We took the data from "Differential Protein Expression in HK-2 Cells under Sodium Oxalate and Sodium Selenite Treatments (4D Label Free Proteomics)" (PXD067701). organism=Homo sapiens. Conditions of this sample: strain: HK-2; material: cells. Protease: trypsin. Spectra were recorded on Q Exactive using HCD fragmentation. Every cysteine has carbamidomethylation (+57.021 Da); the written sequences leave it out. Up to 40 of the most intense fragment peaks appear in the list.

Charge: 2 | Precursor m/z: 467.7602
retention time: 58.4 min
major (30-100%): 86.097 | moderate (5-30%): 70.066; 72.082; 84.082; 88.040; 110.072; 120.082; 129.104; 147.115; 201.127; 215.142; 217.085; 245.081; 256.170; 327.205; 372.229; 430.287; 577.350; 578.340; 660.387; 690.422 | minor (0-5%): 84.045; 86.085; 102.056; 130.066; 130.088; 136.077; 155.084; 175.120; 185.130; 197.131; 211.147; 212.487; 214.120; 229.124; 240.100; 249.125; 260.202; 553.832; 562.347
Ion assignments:
mz,ion
175.120,y(1) +R
577.350,y(5)
690.422,y(6) +L
245.081,b(2) +DE
88.040,a(1)
217.085,a(2)
185.130,internal-AL
84.045,E-H2O immonium
86.097,L/I immonium
102.056,E immonium
120.082,F immonium
Peptide call: DELFALAR
Match confidence: highly likely, 85%
Modifications: none
Formula: C42H67N11O13
Mass error: +14.8 ppm
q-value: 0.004
Protein match: NGFI-A-binding protein 1 (NAB1, Q13506)
Measured neutral mass: 933.506 Da
Order taken from the database: D1-E2, F4-A7